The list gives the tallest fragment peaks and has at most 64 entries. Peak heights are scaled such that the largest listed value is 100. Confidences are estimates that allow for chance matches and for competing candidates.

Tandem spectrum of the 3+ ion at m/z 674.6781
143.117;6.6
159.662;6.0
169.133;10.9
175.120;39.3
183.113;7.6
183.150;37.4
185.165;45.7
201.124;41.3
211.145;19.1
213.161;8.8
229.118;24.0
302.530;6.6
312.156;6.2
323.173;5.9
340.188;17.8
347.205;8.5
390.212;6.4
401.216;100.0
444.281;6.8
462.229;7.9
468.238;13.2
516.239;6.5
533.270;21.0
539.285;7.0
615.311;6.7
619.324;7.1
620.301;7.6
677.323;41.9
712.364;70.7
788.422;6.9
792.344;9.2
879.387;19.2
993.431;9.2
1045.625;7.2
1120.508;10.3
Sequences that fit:
1) LVPIEQAQDGTGTPVDPER	fairly confident
Modified residues: none
Elemental formula: C86H140N24O32
Mass error: +2.9 ppm
Explained intensity: 56%
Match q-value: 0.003
Stretches of unproven order: L1-V2, P3-T13, P17-E18
Annotation: y1 at 175.120, y3 at 401.216, y4 at 516.239, y5 at 615.311, y6 at 712.364, b2 at 213.161, a2 at 185.165, internal-PI-CO at 183.150, internal-PI at 211.145, internal-PVD at 312.156, internal-PIE at 340.188, internal-PIEQA at 539.285

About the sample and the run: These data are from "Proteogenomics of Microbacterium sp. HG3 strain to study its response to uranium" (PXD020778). The sample was obtained from Microbacterium sp. The sample: strain: HG3. The peptides come from proteins digested with trypsin. Data acquired on Q Exactive HF.